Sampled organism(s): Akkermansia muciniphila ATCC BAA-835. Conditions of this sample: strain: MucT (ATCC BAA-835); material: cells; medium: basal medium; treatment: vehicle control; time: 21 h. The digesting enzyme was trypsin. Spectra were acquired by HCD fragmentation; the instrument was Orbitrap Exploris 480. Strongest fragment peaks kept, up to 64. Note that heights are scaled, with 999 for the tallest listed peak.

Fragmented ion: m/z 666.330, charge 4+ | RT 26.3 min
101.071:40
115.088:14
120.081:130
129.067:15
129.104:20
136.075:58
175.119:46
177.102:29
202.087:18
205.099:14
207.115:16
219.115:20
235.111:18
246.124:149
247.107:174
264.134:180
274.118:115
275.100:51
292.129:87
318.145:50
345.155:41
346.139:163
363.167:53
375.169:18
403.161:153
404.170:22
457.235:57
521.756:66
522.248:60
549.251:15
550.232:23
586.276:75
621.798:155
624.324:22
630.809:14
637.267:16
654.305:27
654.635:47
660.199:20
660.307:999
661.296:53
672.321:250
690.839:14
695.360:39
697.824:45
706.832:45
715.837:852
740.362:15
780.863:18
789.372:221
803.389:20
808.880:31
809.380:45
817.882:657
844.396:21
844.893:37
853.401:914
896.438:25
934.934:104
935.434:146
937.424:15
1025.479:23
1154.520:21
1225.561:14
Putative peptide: AALGMHAELARSGDMKNVDWAQYK
Conf.: 0.60
Precursor neutral mass: 2661.291 Da
Peak labels: [(136.075, "imm(Y)"), (101.071, "imm(Q)"), (695.360, "y5+"), (624.324, "b13-H2O++"), (129.104, "y1-H2O+"), (740.362, "y19+++"), (690.839, "b14++"), (115.088, "a2+"), (630.809, "y22++++")]